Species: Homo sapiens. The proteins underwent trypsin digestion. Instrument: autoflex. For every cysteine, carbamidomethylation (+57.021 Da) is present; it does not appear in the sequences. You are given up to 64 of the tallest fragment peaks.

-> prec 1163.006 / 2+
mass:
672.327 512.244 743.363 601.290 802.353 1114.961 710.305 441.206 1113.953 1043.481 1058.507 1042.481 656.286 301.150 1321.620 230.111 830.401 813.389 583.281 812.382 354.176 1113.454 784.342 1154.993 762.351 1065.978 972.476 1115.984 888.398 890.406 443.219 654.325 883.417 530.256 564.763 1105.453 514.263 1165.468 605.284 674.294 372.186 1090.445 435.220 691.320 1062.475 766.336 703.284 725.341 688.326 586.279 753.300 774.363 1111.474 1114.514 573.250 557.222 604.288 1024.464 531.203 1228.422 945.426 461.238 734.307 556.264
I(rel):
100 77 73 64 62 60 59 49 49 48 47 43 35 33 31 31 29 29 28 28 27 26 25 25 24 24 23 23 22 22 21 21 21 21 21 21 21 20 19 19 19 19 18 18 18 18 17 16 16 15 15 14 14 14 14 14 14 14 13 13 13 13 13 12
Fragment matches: 461.24 -> y5, 605.28 -> y7 +GS, 888.40 -> y10 +PGE, 945.43 -> y11 +G, 1042.48 -> y12 +P, 230.11 -> b3 +SAA, 301.15 -> b4 +A, 372.19 -> b5 +A, 530.26 -> b7 +SA, 601.29 -> b8 +A, 672.33 -> b9 +A, 743.36 -> b10 +A, 830.40 -> b11 +S, 972.48 -> b13 +AA, 443.22 -> y5-H2O, 1024.46 -> y12-H2O, 354.18 -> b5-H2O, 441.21 -> b6-H2O, 512.24 -> b7-H2O, 583.28 -> b8-H2O, 654.33 -> b9-H2O, 812.38 -> b11-H2O, 883.42 -> b12-H2O, 813.39 -> b11-H2O 13C, 1043.48 -> y12 13C
Best candidate: SAAAASAAAASAASGS(ph)PGPGEGSAGGEK
Reliability: likely, 75%
Other candidates: SAAAASAAAASAAS(ph)GSPGPGEGSAGGEK [long shot, 25%]
Same sequence; the site is what is uncertain.
Neutral mass: 2323.997 Da